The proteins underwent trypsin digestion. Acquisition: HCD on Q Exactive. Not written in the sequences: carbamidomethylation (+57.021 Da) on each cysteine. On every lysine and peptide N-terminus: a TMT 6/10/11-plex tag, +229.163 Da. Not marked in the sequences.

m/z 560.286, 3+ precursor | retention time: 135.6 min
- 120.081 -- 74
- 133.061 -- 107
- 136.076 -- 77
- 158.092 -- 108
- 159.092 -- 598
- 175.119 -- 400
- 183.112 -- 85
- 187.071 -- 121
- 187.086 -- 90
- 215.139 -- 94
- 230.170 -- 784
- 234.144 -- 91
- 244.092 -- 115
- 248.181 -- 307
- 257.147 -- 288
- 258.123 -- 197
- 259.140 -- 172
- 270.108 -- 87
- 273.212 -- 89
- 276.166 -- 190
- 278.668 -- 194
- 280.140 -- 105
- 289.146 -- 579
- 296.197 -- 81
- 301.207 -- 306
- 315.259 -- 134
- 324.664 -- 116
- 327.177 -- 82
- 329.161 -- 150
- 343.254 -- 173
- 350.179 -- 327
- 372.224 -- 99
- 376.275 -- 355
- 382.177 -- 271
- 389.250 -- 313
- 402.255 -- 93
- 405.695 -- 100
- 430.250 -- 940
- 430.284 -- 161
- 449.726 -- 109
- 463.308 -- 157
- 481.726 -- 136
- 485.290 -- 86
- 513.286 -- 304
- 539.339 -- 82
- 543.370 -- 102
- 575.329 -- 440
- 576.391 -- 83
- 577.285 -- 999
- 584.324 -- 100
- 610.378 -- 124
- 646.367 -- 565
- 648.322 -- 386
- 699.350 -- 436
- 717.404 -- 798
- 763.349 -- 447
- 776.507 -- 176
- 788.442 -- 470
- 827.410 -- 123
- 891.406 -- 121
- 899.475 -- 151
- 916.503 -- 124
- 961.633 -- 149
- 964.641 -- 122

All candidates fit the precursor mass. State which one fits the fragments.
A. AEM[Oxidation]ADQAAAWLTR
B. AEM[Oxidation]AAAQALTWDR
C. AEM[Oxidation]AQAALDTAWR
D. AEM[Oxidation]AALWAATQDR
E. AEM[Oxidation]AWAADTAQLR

Candidate A, AEM[Oxidation]ADQAAAWLTR. Tally of matched b and y ions: 14 for A, 5 for B, 6 for C, 5 for D and 5 for E.

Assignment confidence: very strong
Peak annotations: y1-NH3 at 158.092; imm W at 159.092; y1 at 175.119; AD internal at 187.071; LT internal at 215.139; intact tag at 230.170; DQ internal at 244.092; AW internal at 258.123; y2-NH3 at 259.140; a1 at 273.212; y2 at 276.166; b1 at 301.207; AAW internal at 329.161; y3-NH3 at 372.224; y3 at 389.250; a2 at 402.255; b2 at 430.250; b3-CH4SO at 513.286; y4 at 575.329; b3 at 577.285; b4-CH4SO at 584.324; y5 at 646.367; b4 at 648.322; b5-CH4SO at 699.350; y6 at 717.404; b5 at 763.349; y7 at 788.442; b6-CH4SO at 827.410; b6 at 891.406; y8-NH3 at 899.475; y8 at 916.503